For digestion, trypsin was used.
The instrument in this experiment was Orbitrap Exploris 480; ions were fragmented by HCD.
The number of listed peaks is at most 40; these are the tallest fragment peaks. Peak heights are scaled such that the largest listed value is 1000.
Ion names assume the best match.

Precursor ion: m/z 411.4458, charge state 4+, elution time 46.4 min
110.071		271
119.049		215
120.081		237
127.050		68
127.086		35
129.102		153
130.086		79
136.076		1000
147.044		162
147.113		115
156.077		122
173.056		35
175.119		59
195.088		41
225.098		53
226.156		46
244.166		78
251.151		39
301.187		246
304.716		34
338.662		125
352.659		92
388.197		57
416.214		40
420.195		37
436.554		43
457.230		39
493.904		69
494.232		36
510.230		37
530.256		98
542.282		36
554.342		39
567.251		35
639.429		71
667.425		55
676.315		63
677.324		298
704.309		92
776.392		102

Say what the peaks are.
y1 at 147.113; y2 at 244.166; y3 at 301.187; y4 at 416.214; y5 at 530.256; y6 at 677.324; y7 at 776.392; y8^2 at 457.230; y10^2 at 542.282; y12^3 at 436.554; y14^3 at 493.904; y1-H2O at 129.102; y1-NH3 at 130.086; y2-H2O at 226.156; internal GD at 173.056; internal GH at 195.088; internal SH at 225.098; internal HL at 251.151; immonium H at 110.071; immonium F at 120.081; immonium Y at 136.076

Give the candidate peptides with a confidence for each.
YGDSHLGHVFNDGPK (0.99)